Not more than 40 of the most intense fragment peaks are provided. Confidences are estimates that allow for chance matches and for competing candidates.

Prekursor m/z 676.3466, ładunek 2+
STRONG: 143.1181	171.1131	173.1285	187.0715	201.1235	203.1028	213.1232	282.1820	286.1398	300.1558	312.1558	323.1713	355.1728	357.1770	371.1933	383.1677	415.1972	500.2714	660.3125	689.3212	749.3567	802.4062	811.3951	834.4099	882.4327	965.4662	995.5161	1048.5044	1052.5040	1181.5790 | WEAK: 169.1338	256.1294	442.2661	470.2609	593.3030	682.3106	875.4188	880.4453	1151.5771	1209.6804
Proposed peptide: AVDALASSHPLSSP
Assignment confidence: near certain
PTMs: none | Chemical formula: C58H94N16O21 | Calculated monoisotopic mass: 1350.6779 Da | Error: +0.5 ppm | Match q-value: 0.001 | From protein: Aminopeptidase N (Anpep, P97449) | Residues: 444-457 | Organism: Mus musculus
Ions assigned: 143.1181 (a2) | 171.1131 (b2) | 173.1285 (int(LS-28)) | 187.0715 (int(DA)) | 201.1235 (int(LS)) | 203.1028 (y2) | 286.1398 (b3) | 300.1558 (int(DAL)) | 357.1770 (b4) | 371.1933 (int(DALA)) | 383.1677 (int(ASSH)) | 442.2661 (a5) | 470.2609 (b5) | 500.2714 (y5) | 811.3951 (y8) | 834.4099 (b9-18) | 882.4327 (y9) | 995.5161 (y10) | 1181.5790 (y12)

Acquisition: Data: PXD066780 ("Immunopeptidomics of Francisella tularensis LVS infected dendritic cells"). The peptides under study were measured in the absence of a protease digestion step. The peptides were measured on Q Exactive.